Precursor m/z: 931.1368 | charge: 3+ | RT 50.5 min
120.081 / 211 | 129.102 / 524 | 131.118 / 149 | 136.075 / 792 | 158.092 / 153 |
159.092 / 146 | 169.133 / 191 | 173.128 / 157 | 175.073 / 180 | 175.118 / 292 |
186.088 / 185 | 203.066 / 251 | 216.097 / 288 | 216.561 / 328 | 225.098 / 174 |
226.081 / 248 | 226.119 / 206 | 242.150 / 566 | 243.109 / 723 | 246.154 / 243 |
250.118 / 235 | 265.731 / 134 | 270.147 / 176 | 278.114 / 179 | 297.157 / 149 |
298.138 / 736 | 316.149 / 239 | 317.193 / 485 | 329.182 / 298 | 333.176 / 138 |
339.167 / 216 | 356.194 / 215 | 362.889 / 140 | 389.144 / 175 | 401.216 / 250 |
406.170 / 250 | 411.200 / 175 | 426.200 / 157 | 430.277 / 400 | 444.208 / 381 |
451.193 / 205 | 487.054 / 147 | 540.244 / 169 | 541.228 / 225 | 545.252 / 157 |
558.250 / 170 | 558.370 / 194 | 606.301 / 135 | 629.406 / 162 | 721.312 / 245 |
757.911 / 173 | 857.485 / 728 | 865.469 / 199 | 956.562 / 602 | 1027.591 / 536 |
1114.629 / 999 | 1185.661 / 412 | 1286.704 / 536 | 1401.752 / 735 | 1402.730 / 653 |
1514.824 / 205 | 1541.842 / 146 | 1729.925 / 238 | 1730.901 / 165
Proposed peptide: DSLQNYQGGVSGAIDTASAVNNAKLAAR
Match confidence: near certain
Alternative assignments: none in contention
PTMs: none; Theoretical neutral mass: 2790.3896 Da; Matched intensity: 71%; Bonds covered: 20 of 27; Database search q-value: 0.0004; Source protein: Hydrophobic surface binding protein A (NFIA_004090, A1DK14); Observed mass: 2790.389 Da; Stretches of unproven order: D1-S2, Q7-V10, S11-A13
Peak identities: y11 at 1114.63 | imm. Y at 136.08 | b3-H2O at 298.14 | y14 at 1401.75 | y8 at 857.49 | int. QN at 243.11 | y9 at 956.56 | int. LQ at 242.15 | y10 at 1027.59 | y13 at 1286.70 | y3 at 317.19 | y12 at 1185.66 | y4 at 430.28 | b4 at 444.21 | int. SLQ at 329.18 | y1 at 175.12 | int. SGA at 216.10 | b2 at 203.07 | int. QNY at 406.17 | b6 at 721.31 | y2 at 246.15 | b3 at 316.15 | y18 at 1729.93 | int. NY-CO at 250.12 | b5-NH3 at 541.23 | int. LQN at 356.19 | y15 at 1514.82 | y18(2+) at 865.47 | y5 at 558.37 | int. QG at 186.09 | a2 at 175.07 | int. NY at 278.11 | y15(2+) at 757.91 | b5 at 558.25 | b5-H2O at 540.24 | y6 at 629.41 | b4-H2O at 426.20 | y1-NH3 at 158.09

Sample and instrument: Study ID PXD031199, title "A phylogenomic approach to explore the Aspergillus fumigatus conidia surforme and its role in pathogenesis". Experimental condition: material: conidial surface peptides (trypsin shaving); medium: potato dextrose agar. Digestion was done with trypsin. Spectra were acquired on Q Exactive HF.